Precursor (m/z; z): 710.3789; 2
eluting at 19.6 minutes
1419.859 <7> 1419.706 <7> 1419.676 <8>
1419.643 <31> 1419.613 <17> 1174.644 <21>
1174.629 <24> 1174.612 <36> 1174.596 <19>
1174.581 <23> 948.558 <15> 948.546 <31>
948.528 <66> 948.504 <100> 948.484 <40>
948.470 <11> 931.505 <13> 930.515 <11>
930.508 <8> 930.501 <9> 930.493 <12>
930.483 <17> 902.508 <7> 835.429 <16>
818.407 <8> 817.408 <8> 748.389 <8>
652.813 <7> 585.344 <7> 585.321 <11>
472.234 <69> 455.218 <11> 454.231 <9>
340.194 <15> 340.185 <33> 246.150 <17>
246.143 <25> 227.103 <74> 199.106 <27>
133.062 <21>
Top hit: KTLNQYSIPEIN - 99%
Share of listed intensity explained: 43%
Backbone bonds with an ion: 6 of 11
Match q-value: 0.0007
Source protein: Carbohydrate sulfotransferase 11 (CHST11, Q9NPF2)
Protein positions: 162-173
Precursor neutral mass: 1418.743 Da
Stretches of unproven order: K1-Q5, P9-E10
Matched peaks: y1 133.062, y2 246.143, y4 472.234, y5 585.321, b5 585.344, b6 748.389, b7 835.429, b8 948.504, b10 1174.612, y4-H2O 454.231, y4-NH3 455.218, b7-H2O 817.408, b7-NH3 818.407, b8-H2O 930.501, b8-NH3 931.505, internal-IPE 340.185

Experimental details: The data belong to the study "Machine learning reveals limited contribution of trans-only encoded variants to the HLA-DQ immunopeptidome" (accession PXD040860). In terms of species, the sample is from Homo sapiens. The sample: run type: fraction series; strain: IHW09084; material: HLA-homozygous B lymphoblastoid cells; medium: RPMI with 15% fetal bovine serum and sodium pyruvate; extract: HLA-DQ-bound peptides (SPVL3 antibody affinity eluate); fraction: RP-HPLC fraction 21. A protease was not used on the sample before the peptides were measured. Mass spectrometer: TripleTOF 5600.